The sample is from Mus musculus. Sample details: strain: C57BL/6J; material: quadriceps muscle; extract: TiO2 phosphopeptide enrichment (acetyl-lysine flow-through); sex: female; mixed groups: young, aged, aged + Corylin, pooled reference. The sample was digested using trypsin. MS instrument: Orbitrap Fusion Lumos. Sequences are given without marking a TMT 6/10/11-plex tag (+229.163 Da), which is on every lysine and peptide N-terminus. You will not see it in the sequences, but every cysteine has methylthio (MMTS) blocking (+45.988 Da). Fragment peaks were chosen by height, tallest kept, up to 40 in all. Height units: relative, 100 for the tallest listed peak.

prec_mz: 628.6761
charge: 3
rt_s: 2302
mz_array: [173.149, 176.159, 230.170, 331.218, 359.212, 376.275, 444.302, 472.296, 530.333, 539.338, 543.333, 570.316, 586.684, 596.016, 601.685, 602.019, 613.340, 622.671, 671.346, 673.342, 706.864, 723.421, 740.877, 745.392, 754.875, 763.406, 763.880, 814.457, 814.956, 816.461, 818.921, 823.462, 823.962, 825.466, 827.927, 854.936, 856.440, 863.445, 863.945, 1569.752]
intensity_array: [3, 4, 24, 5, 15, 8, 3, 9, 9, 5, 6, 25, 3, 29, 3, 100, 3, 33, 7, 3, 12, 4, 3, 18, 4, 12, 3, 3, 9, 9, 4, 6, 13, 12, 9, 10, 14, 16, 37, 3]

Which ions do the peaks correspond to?
230.170 is intact tag | 331.218 is a1 | 359.212 is b1 | 376.275 is y1 | 444.302 is a2 | 472.296 is b2 | 539.338 is y2 | 543.333 is b3 | 570.316 is y4^2 | 596.016 is prec-H3PO4^3 | 622.671 is prec-H2O^3 | 671.346 is y6^2 | 673.342 is b7^2 | 706.864 is y7^2 | 745.392 is b5 | 754.875 is b8^2 | 763.406 is y8^2

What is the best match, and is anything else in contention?
EIASDY[Phospho]KYK, 98%

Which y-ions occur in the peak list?
y1, y2, y4, y6, y7 and y8.

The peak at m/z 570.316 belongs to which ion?
Assignment for m/z 570.316: y4^2, i.e. the last 4 residues (YKYK), charge 2+.

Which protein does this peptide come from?
Nebulin (Neb, A0A571BF58), residues 3754 to 3762.

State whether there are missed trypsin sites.
1 altogether: after K7.